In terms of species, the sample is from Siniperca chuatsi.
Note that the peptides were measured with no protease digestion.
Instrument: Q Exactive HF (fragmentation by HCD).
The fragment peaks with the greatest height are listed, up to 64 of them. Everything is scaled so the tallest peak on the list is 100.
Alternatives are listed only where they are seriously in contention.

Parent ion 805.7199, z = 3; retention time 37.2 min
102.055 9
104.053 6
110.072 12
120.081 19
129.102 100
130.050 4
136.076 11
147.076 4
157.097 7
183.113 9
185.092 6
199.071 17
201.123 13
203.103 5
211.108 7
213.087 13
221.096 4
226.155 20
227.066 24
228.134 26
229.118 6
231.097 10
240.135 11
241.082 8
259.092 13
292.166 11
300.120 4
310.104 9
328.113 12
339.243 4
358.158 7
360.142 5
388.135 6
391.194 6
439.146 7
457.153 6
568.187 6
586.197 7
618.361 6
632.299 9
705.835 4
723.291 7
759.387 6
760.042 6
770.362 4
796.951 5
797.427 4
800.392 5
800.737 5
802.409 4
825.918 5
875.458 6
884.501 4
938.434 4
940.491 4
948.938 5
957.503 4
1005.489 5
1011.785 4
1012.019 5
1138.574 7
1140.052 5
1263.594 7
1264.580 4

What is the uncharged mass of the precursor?
M = (m/z − 1.00728) × 3 = 2414.138 Da.

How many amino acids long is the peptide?
Peptide length = 20 residues.

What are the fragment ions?
y2 221.096 | y3 358.158 | y6 723.291 | y8 938.434 | y11 1263.594 | y11++ 632.299 | y12++ 705.835 | y13++ 770.362 | y16++ 948.938 | b2 228.134 | b3 391.194 | b5 618.361 | b8 1005.489 | b2-NH3 211.108 | internal EEE 388.135 | E immonium 102.055 | M immonium 104.053 | H immonium 110.072 | F immonium 120.081 | Y immonium 136.076

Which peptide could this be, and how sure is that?
1. LNYKVEEEFPDLSKHNNHMA - 99%

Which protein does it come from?
creatine kinase (C7ASM1), residues 12 to 31.